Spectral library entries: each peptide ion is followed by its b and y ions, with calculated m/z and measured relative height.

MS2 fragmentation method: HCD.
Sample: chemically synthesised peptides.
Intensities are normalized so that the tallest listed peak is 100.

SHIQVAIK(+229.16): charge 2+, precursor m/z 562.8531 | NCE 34
225.098 = 100.0 b2; 338.182 = 31.0 b3; 376.276 = 47.0 y1; 466.241 = 18.0 b4; 489.360 = 25.0 y2; 560.397 = 44.0 y3; 565.309 = 7.0 b5; 659.465 = 32.0 y4;
787.524 = 41.0 y5; 900.608 = 25.0 y6

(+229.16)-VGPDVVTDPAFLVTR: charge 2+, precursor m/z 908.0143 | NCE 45
175.119 = 45.6 y1; 276.167 = 13.3 y2; 329.239 = 38.9 b1; 375.235 = 7.8 y3; 386.260 = 20.0 b2; 483.313 = 1.1 b3; 488.319 = 6.7 y4; 598.340 = 70.0 b4;
635.388 = 3.3 y5; 697.408 = 30.0 b5; 706.425 = 2.2 y6; 796.477 = 8.9 b6; 803.477 = 100.0 y7; 897.524 = 2.2 b7; 1012.551 = 16.7 b8; 1180.641 = 1.1 b10;
1217.689 = 1.1 y11

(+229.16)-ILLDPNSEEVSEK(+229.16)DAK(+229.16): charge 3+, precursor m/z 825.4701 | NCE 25
343.254 = 12.0 b1; 376.276 = 3.0 y1; 447.313 = 19.0 y2; 456.338 = 8.0 b2; 460.302 = 6.0 y4^2; 524.824 = 2.0 y5^2; 562.340 = 2.0 y3; 568.340 = 5.0 y6^2;
569.422 = 7.0 b3; 617.874 = 6.0 y7^2; 682.395 = 4.0 y8^2; 684.449 = 54.0 b4; 790.433 = 2.0 y10^2; 847.454 = 1.0 y11^2; 895.980 = 100.0 y12^2; 919.598 = 1.0 y4;
953.494 = 11.0 y13^2; 957.035 = 3.0 b13^2; 1010.036 = 9.0 y14^2; 1014.549 = 20.0 b14^2; 1050.067 = 2.0 b15^2; 1066.578 = 13.0 y15^2; 1111.620 = 1.0 b8; 1135.672 = 3.0 y6;
1240.662 = 3.0 b9; 1339.731 = 1.0 b10

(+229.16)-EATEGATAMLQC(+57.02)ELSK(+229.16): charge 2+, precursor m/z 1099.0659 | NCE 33
359.213 = 100.0 b1; 376.276 = 84.0 y1; 430.250 = 69.0 b2; 463.308 = 97.0 y2; 531.298 = 52.0 b3; 576.392 = 58.0 y3; 660.340 = 82.0 b4; 705.434 = 25.0 y4;
717.362 = 38.0 b5; 788.399 = 52.0 b6; 865.465 = 47.0 y5; 889.446 = 39.0 b7; 960.484 = 45.0 b8; 993.524 = 35.0 y6; 1091.524 = 44.0 b9; 1106.608 = 32.0 y7;
1204.608 = 23.0 b10; 1237.648 = 21.0 y8; 1308.685 = 18.0 y9; 1332.667 = 13.0 b11; 1409.733 = 15.0 y10; 1480.770 = 4.0 y11; 1492.697 = 3.0 b12; 1537.792 = 15.0 y12;
1621.740 = 4.0 b13; 1666.834 = 4.0 y13; 1734.824 = 3.0 b14; 1767.882 = 2.0 y14; 1838.919 = 2.0 y15

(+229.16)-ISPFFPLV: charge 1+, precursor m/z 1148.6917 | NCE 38
231.170 = 17.0 y2; 328.223 = 35.0 y3; 343.254 = 83.0 b1; 430.286 = 100.0 b2; 475.292 = 8.0 y4; 527.339 = 9.0 b3; 674.407 = 65.0 b4; 821.476 = 22.0 b5;
1031.613 = 2.0 b7

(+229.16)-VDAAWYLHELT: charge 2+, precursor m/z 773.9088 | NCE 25
362.192 = 1.0 y3; 444.266 = 2.0 b2; 499.251 = 9.0 y4; 586.340 = 2.0 b4; 593.316 = 29.0 b8^2; 612.335 = 2.0 y5; 657.838 = 100.0 b9^2; 714.380 = 67.0 b10^2;
772.419 = 5.0 b5; 775.398 = 1.0 y6; 935.482 = 8.0 b6; 1048.567 = 16.0 b7; 1185.625 = 1.0 b8

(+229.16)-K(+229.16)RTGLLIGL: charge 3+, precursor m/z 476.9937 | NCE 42
132.102 = 70.0 y1; 189.123 = 50.0 y2; 294.218 = 2.0 b1^2; 302.207 = 2.0 y3; 372.268 = 6.0 b2^2; 415.292 = 4.0 y4; 422.792 = 2.0 b3^2; 451.303 = 34.0 b4^2;
507.845 = 100.0 b5^2; 528.376 = 4.0 y5; 564.387 = 41.0 b6^2; 620.929 = 3.0 b7^2; 649.440 = 3.0 b8^2; 842.546 = 1.0 y8; 1014.682 = 3.0 b5; 1127.766 = 1.0 b6

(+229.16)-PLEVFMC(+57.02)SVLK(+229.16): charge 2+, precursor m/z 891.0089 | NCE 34
376.276 = 100.0 y1; 440.307 = 12.5 b2; 489.360 = 37.5 y2; 569.350 = 62.5 b3; 668.418 = 62.5 b4; 815.486 = 25.0 b5; 835.491 = 25.0 y5; 946.527 = 12.5 b6;
966.531 = 25.0 y6; 1113.600 = 37.5 y7; 1193.590 = 12.5 b8; 1212.668 = 25.0 y8; 1341.711 = 12.5 y9

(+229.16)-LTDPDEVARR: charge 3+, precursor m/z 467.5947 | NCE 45
166.114 = 1.0 y2^2; 175.119 = 100.0 y1; 201.632 = 4.0 y3^2; 251.166 = 23.0 y4^2; 315.688 = 42.0 y5^2; 331.220 = 2.0 y2; 343.254 = 38.0 b1; 373.201 = 6.0 y6^2;
402.257 = 9.0 y3; 421.728 = 33.0 y7^2; 444.302 = 22.0 b2; 501.326 = 5.0 y4; 559.329 = 99.0 b3; 630.368 = 5.0 y5; 745.395 = 4.0 y6; 771.409 = 13.0 b5;
842.448 = 3.0 y7; 900.451 = 2.0 b6

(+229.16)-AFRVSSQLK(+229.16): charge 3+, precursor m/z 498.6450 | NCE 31
301.207 = 12.5 b1; 302.692 = 37.5 b3^2; 376.276 = 100.0 y1; 439.258 = 12.5 b6^2; 489.360 = 87.5 y2; 503.288 = 25.0 b7^2; 559.830 = 12.5 b8^2; 597.364 = 12.5 y8^2;
617.418 = 25.0 y3; 704.450 = 25.0 y4; 791.482 = 25.0 y5; 890.551 = 12.5 y6

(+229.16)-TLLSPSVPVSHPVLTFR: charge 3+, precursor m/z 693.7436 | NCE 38
175.119 = 29.0 y1; 318.197 = 2.0 y5^2; 322.187 = 4.0 y2; 331.218 = 23.0 b1; 366.724 = 2.0 y6^2; 423.235 = 5.0 y3; 444.302 = 51.0 b2; 536.319 = 8.0 y4;
557.386 = 68.0 b3; 576.830 = 2.0 y10^2; 635.388 = 9.0 y5; 644.418 = 83.0 b4; 732.440 = 100.0 y6; 741.471 = 3.0 b5; 828.503 = 40.0 b6; 869.499 = 13.0 y7;
927.571 = 17.0 b7; 956.531 = 23.0 y8; 1055.600 = 7.0 y9; 1152.652 = 33.0 y10; 1210.724 = 2.0 b10